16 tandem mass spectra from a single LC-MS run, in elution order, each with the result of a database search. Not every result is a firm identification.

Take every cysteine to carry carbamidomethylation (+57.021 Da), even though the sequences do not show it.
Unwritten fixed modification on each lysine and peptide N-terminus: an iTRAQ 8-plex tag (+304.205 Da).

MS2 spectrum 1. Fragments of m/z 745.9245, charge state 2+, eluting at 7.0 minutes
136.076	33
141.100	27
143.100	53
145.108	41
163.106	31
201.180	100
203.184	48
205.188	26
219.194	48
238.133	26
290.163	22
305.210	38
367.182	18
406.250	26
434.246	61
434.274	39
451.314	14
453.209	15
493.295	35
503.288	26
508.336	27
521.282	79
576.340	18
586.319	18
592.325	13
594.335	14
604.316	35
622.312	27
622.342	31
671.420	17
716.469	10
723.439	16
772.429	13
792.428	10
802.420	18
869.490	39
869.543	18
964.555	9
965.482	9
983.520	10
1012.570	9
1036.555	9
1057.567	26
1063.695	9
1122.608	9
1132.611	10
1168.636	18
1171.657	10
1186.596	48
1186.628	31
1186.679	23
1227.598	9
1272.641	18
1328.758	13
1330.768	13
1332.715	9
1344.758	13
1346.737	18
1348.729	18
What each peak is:
mz,ion
451.314,y1
508.336,y2
772.429,y4
869.490,y5
1057.567,y7
434.246,b1
521.282,b2
622.342,b3
604.316,b3-H2O
802.420,b5-H2O
965.482,b6-H2O
406.250,a1
493.295,a2
594.335,a3
136.076,imm. Y
305.210,tag ion
Suggested sequence: ESTPTYGK
How sure: moderate

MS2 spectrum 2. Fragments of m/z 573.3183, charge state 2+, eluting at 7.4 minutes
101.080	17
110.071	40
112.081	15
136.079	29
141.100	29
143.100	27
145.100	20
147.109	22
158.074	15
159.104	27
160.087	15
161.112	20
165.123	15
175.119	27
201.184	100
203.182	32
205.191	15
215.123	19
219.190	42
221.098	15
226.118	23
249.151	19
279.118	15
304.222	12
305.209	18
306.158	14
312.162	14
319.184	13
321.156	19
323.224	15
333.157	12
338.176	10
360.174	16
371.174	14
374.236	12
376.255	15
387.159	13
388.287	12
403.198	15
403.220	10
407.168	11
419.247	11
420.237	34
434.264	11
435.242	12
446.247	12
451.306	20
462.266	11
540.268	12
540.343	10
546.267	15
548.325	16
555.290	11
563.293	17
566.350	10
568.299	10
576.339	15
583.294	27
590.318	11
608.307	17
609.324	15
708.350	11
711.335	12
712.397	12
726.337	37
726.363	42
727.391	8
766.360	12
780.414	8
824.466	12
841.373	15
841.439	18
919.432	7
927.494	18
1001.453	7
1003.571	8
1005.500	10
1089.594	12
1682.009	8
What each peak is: none made
Suggested sequence: no reliable match

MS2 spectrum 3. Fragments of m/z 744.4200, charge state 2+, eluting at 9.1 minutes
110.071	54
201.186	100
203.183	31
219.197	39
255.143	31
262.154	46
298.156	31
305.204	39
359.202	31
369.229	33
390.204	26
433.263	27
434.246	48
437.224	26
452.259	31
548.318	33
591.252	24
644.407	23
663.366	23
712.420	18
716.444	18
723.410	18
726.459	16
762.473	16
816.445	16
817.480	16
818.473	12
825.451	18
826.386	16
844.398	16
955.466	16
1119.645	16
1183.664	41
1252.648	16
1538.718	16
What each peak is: none made
Suggested sequence: none found

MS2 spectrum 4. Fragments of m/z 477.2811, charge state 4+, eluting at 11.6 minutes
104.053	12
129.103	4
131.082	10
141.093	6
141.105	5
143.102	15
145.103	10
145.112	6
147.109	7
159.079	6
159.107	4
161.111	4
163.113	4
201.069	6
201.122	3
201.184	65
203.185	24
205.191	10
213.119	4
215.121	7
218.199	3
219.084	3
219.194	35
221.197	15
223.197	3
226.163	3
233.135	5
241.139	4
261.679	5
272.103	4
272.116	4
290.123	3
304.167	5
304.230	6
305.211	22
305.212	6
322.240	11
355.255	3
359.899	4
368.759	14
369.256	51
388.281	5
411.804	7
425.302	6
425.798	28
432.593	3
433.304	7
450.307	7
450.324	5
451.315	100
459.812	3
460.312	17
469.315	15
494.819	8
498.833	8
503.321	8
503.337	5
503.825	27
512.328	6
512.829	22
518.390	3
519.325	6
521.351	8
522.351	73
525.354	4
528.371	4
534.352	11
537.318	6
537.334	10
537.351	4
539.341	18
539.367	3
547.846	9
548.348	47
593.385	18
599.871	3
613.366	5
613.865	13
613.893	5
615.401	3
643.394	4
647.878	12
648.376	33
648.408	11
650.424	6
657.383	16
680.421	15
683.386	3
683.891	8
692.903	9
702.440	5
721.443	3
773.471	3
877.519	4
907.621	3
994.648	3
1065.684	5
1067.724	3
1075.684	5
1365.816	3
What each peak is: none made
Suggested sequence: not identified

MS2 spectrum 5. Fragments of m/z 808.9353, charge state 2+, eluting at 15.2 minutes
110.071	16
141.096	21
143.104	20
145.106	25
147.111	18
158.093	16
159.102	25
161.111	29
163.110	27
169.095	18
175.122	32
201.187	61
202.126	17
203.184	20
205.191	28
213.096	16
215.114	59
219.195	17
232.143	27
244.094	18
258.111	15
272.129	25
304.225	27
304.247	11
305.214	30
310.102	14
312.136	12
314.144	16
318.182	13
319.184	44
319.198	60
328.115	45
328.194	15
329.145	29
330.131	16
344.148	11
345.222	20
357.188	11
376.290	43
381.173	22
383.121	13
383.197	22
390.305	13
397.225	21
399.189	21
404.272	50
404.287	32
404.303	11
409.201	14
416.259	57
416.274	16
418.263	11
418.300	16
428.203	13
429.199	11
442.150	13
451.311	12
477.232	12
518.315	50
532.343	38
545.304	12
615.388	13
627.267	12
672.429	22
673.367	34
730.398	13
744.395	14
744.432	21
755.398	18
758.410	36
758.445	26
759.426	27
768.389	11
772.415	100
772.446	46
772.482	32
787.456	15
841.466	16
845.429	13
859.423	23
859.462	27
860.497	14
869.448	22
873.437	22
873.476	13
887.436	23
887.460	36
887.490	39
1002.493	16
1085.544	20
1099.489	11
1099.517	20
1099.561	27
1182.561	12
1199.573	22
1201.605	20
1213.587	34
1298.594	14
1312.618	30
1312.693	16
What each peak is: none made
Suggested sequence: none found

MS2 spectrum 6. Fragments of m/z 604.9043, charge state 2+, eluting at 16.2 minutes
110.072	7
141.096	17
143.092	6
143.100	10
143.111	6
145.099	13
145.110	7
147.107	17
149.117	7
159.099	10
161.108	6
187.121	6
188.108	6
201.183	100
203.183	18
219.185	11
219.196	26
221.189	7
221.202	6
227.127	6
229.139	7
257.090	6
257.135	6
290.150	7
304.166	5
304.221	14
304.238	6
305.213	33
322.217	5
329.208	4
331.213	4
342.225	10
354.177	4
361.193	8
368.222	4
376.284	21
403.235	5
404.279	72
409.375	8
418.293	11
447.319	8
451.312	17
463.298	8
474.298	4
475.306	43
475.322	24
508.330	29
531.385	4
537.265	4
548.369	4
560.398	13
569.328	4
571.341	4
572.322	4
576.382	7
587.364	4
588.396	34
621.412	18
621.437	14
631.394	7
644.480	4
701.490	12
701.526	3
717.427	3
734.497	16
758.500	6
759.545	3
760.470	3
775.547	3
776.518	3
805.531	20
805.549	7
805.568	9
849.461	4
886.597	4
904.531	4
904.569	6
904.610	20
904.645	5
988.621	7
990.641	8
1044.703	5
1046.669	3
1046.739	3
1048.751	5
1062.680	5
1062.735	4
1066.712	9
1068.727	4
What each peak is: none made
Suggested sequence: unidentified

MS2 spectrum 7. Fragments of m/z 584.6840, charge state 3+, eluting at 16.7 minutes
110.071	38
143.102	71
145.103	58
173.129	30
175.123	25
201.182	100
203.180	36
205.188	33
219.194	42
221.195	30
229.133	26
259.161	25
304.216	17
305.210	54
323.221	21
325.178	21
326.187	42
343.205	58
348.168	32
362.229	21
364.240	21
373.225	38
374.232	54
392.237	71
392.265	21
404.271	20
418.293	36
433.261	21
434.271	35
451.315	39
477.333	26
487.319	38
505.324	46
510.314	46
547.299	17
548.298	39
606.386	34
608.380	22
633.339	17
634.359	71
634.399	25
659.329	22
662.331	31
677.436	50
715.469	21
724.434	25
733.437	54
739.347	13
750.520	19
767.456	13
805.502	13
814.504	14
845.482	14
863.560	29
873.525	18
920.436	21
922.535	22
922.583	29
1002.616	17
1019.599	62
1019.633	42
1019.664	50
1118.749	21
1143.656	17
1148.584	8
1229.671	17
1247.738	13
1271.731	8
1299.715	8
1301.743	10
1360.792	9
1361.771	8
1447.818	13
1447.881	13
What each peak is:
mz,ion
343.205,y3
922.583,y5
1019.633,y6
510.314,y6++
1247.738,y8
1360.792,y9
392.237,b1
505.324,b2
634.359,b3
733.437,b4
229.133,y2-NH3
326.187,y3-NH3
1002.616,y6-NH3
487.319,b2-H2O
364.240,a1
477.333,a2
606.386,a3
305.210,tag ion
Suggested sequence: SIEVPFKPAR
How sure: moderate

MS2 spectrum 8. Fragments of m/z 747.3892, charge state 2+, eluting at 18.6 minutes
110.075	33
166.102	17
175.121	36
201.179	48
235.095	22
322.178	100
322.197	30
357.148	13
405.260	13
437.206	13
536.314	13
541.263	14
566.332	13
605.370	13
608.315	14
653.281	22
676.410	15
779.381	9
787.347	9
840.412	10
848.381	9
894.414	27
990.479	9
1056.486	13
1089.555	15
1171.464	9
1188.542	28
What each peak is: none made
Suggested sequence: no peptide assigned

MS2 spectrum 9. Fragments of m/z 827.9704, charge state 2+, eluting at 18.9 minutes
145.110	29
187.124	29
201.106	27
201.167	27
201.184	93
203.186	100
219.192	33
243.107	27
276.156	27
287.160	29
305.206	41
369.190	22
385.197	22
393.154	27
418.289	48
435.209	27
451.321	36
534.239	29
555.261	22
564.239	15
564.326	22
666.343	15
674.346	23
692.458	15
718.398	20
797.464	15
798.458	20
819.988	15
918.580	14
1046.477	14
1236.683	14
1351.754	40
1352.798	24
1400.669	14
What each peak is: none made
Suggested sequence: no reliable match

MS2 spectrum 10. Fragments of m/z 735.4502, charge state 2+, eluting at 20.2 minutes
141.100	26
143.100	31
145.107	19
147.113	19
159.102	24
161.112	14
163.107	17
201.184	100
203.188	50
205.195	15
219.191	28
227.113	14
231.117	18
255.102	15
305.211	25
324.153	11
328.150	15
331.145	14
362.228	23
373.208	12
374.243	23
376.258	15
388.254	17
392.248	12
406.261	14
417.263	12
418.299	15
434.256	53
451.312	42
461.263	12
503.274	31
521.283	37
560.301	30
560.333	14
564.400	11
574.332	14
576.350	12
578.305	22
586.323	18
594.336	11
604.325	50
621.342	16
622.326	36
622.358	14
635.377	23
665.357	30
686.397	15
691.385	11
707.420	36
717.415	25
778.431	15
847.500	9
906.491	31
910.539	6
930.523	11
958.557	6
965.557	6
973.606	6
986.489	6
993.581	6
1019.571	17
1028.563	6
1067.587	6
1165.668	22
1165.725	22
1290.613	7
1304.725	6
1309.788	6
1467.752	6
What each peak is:
mz,ion
451.312,y1
564.400,y2
965.557,y5
392.248,b1
665.357,b3
778.431,b4
906.491,b5
1019.571,b6
305.211,tag ion
Suggested sequence: SLCIQIK
How sure: moderate

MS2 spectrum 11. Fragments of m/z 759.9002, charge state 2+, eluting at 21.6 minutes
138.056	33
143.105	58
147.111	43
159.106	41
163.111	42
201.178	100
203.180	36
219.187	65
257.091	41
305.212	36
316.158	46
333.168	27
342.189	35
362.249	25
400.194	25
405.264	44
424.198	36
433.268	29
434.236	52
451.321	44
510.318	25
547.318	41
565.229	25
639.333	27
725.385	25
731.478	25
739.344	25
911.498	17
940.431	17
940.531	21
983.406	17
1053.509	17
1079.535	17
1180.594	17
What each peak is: none made
Suggested sequence: unassigned

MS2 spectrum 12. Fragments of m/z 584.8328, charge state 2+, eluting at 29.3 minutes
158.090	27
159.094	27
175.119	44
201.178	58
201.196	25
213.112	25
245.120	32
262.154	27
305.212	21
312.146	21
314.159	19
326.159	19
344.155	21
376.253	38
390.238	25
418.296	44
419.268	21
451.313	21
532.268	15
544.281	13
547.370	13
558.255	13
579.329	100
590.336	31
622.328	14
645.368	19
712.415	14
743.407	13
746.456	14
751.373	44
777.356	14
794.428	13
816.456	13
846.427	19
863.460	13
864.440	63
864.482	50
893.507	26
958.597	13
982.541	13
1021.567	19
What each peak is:
mz,ion
175.119,y1
262.154,y2
579.329,y5
751.373,y7
418.296,b1
590.336,b3
794.428,b5
158.090,y1-NH3
245.120,y2-NH3
305.212,tag ion
Suggested sequence: LGDFGLSR
How sure: low

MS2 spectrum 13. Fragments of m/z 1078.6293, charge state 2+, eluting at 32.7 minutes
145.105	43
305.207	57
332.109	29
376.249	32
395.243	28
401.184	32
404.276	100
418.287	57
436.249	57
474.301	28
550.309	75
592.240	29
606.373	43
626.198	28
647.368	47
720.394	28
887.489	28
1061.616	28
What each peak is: none made
Suggested sequence: no confident match

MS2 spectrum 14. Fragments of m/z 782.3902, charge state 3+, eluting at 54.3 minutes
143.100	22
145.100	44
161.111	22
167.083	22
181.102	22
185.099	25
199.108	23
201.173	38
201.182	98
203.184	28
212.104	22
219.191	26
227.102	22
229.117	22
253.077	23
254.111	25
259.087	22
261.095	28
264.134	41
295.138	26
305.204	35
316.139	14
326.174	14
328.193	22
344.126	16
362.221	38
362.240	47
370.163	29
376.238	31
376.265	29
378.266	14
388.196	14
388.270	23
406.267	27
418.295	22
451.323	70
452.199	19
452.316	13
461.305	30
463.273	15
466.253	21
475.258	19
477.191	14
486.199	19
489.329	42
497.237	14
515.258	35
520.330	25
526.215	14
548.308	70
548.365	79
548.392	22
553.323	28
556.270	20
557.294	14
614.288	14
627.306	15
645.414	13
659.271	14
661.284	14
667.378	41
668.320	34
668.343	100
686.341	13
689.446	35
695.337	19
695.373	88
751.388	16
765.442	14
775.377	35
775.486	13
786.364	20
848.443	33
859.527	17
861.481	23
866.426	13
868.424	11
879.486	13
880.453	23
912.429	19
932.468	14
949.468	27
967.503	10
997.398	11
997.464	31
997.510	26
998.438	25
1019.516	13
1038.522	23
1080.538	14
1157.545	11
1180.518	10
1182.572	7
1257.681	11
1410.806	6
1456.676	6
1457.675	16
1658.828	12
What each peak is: none made
Suggested sequence: no reliable match

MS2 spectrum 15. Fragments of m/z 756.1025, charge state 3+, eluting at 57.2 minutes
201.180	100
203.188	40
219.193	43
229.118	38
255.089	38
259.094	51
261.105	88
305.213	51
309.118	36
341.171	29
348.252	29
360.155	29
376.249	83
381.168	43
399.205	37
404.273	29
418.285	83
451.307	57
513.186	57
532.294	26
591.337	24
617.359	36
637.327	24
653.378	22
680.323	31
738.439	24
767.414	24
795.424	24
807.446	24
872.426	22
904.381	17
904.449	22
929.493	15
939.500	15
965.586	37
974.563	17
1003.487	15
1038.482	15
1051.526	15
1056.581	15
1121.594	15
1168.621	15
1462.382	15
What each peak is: none made
Suggested sequence: unassigned

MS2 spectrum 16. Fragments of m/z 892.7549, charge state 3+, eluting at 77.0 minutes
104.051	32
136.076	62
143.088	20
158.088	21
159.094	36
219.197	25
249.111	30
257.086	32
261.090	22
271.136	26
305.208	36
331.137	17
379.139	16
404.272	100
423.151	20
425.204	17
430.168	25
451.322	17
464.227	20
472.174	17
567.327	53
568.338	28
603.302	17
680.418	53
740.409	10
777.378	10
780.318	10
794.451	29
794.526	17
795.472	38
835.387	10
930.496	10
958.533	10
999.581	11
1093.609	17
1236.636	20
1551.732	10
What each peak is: none made
Suggested sequence: unassigned

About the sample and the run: Sample organism: Rattus norvegicus. The study looks for brain proteins altered in sepsis-associated encephalopathy in a rat model. Rats got cecal ligation and puncture (CLP) or sham surgery, whole brains were taken 24 h later, and pooled brain lysates from both groups were compared by isobaric-labelled quantitative proteomics. Recorded for this sample: strain: Sprague-Dawley; material: whole brain tissue; time: 24 h after surgery; mixed groups: cecal ligation and puncture sepsis and sham surgery. Proteolysis: trypsin. Acquisition instrument: TripleTOF 5600.